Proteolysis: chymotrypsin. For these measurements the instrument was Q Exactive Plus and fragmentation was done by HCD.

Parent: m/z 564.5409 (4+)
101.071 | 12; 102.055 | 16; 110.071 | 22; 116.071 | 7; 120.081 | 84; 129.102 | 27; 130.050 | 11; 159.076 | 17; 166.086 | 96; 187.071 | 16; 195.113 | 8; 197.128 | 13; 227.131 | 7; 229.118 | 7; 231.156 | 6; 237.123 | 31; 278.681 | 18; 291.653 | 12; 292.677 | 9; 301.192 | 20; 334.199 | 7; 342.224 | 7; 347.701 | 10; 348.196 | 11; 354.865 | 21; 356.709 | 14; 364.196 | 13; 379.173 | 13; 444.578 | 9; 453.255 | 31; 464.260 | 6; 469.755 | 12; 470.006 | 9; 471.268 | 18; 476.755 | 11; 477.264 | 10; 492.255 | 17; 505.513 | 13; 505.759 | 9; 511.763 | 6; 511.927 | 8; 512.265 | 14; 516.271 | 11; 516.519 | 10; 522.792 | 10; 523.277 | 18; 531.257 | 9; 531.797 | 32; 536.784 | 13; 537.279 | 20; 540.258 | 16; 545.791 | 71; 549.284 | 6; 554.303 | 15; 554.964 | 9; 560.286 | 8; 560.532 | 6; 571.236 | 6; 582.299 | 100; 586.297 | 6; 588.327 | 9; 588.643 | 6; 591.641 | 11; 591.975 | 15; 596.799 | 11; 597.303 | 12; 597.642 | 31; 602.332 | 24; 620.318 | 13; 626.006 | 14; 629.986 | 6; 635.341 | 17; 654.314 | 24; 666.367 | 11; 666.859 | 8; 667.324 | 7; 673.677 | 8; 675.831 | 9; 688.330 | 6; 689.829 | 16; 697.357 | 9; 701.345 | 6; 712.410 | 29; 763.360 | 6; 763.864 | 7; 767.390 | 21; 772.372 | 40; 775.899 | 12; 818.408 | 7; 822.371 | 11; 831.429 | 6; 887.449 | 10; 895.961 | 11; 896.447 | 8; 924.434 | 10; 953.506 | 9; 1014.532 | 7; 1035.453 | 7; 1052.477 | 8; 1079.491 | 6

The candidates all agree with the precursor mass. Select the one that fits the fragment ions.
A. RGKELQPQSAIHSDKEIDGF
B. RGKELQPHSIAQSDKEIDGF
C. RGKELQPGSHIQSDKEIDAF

C (RGKELQPGSHIQSDKEIDAF). Matches (b and y ions) = 8 for A, 8 for B and 25 for C.

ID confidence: 0.99
Explained peaks: y1 166.09; imm. F 120.08; b10 2+ 545.79; y14 2+ 772.37; b4-H2O 453.26; y2 237.12; b16 3+ 597.64; b6 712.41; b11 2+ 602.33; imm. H 110.07; b14 2+ 767.39; b10-NH3 2+ 537.28; b4 471.27; PGSHI internal 492.26; b17 3+ 635.34; DA-CO internal 159.08; imm. E 102.06; DA internal 187.07; b6 2+ 356.71; b14 3+ M+1 512.27; b10 3+ 364.20; PGSHIQ internal 620.32; b10-H2O 2+ 536.78; PGSH internal 379.17; imm. Q 101.07; b16 2+ 895.96; b12 2+ 666.37; b6-NH3 2+ 348.20; b9 2+ 477.26; b16-NH3 2+ 887.45; y8 924.43; b6-H2O 2+ 347.70; b9 953.51; b5 2+ 292.68; b12 3+ 444.58; b19 3+ 697.36; b14 3+ 511.93; y9 1052.48; parent-NH3 4+ 560.29; b18 3+ 673.68; y14-NH3 2+ 763.86; y9-NH3 1035.45; b3 342.22; ID internal 229.12; b4-H2O 2+ 227.13; y14-H2O 2+ 763.36; b15 2+ 831.43; parent-NH3 4+ M+1 560.53